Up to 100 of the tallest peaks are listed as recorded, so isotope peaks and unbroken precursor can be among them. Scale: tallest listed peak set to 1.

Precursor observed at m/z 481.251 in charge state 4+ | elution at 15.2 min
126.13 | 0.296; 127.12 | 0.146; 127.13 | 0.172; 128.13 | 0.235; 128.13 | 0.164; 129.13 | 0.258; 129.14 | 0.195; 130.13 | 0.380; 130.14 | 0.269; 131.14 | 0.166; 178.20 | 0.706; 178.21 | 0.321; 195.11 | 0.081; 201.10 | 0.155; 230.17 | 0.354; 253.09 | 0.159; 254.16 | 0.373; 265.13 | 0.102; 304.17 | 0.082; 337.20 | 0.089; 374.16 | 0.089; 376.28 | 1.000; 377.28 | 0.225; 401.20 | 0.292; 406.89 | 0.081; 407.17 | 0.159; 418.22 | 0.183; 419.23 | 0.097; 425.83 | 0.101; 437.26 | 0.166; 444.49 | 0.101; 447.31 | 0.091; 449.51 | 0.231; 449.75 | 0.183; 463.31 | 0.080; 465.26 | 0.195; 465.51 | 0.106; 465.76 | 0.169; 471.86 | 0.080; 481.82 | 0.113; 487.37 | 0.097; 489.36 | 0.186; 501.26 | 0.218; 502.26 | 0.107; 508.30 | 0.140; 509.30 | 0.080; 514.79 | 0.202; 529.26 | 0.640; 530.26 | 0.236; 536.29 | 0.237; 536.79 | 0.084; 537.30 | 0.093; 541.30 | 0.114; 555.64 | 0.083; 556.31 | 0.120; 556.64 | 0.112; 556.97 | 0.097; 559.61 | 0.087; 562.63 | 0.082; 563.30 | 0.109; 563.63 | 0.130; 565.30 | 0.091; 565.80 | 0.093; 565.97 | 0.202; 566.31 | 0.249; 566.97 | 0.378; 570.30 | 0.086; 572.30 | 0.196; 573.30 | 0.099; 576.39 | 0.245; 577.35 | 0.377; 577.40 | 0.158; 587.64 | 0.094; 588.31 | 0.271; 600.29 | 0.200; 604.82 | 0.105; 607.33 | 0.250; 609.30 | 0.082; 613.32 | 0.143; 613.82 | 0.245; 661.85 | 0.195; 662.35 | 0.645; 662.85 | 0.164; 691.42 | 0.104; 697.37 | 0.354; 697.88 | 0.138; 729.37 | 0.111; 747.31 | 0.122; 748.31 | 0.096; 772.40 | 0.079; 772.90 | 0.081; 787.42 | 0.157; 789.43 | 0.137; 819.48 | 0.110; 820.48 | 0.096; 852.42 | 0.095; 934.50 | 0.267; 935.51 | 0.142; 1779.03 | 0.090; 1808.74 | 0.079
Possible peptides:
* RPM[+15.9949]QAPPGHDQDSLK[+229.1629] | firm
Calculated mass: 1920.9679 Da
Intensity explained: 51%
Bond coverage: 12 of 14
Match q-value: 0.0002
From protein: Golgi-associated PDZ and coiled-coil motif-containing protein (Gopc, Q8BH60)
Observed mass: 1920.975 Da
Stretches of unproven order: R1-P2, P7-G8
Peaks accounted for:
- tag reporter, 126.13
- tag reporter, 127.12
- tag reporter, 127.13
- tag reporter, 128.13
- tag reporter, 128.13
- tag reporter, 129.13
- tag reporter, 129.14
- tag reporter, 130.13
- tag reporter, 130.14
- tag reporter, 131.14
- b_3++, 201.10
- intact tag, 230.17
- b_2, 254.16
- b_4++, 265.13
- b_3-CH4SO, 337.20
- y_1, 376.28
- y_1 isotope, 377.28
- b_3, 401.20
- internal PGHD, 407.17
- b_4-CH4SO, 465.26
- y_2, 489.36
- a_4, 501.26
- a_4 isotope, 502.26
- b_4, 529.26
- b_4 isotope, 530.26
- y_7++, 536.29
- y_7++ isotope, 536.79
- a_5, 572.30
- a_5 isotope, 573.30
- y_3, 576.39
- y_3 isotope, 577.40
- b_5, 600.29
- y_9++, 613.32
- y_10++, 661.85
- y_4, 691.42
- y_11++, 697.37
- y_11++ isotope, 697.88
- b_8-CH4SO, 787.42
- y_5, 819.48
- y_5 isotope, 820.48
- y_6, 934.50
- y_6 isotope, 935.51

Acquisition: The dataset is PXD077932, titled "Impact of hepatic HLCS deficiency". Species: Mus musculus. Sample conditions: run type: fraction series; material: liver; genotype: Hlcs floxed; time: 24 h fasted; tmt mix: eGFP-injected control and iCre-injected Hlcs liver knockout; fraction: 2. Enzymatic digestion was performed using trypsin. Instrument: Orbitrap Fusion Lumos; fragmentation: HCD.